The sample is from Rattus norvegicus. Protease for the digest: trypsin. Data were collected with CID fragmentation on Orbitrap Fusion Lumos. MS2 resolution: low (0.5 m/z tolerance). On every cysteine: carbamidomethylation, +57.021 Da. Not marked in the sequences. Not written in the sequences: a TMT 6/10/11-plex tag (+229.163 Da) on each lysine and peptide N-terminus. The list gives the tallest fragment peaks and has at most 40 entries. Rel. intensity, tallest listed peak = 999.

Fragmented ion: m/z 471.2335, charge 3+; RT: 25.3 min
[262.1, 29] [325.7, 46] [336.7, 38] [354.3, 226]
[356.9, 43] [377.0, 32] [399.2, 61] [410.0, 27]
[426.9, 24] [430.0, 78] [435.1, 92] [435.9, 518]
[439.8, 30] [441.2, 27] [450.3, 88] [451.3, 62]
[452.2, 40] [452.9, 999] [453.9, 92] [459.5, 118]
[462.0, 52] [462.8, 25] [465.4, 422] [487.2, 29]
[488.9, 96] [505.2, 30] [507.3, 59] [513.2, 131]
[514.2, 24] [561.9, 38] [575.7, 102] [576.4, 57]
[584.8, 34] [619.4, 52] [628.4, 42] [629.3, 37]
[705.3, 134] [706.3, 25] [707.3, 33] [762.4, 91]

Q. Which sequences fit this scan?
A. STSAEGHNHSR
Probability: 99%
Also possible: none

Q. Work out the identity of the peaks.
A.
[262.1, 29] [y2] [325.7, 46] [y5(2+)] [336.7, 38] [none] [354.3, 226] [y6(2+)]
[356.9, 43] [none] [377.0, 32] [none] [399.2, 61] [y3] [410.0, 27] [none]
[426.9, 24] [none] [430.0, 78] [none] [435.1, 92] [none] [435.9, 518] [none]
[439.8, 30] [none] [441.2, 27] [none] [450.3, 88] [b7(2+)] [451.3, 62] [none]
[452.2, 40] [none] [452.9, 999] [none] [453.9, 92] [none] [459.5, 118] [none]
[462.0, 52] [none] [462.8, 25] [none] [465.4, 422] [prec-18(3+)] [487.2, 29] [b3-18]
[488.9, 96] [y9-18(2+)] [505.2, 30] [b3] [507.3, 59] [b8(2+)] [513.2, 131] [y4]
[514.2, 24] [y4 isotope] [561.9, 38] [none] [575.7, 102] [b9(2+)] [576.4, 57] [none]
[584.8, 34] [none] [619.4, 52] [b10(2+)] [628.4, 42] [none] [629.3, 37] [none]
[705.3, 134] [b5] [706.3, 25] [b5 isotope] [707.3, 33] [y6] [762.4, 91] [b6]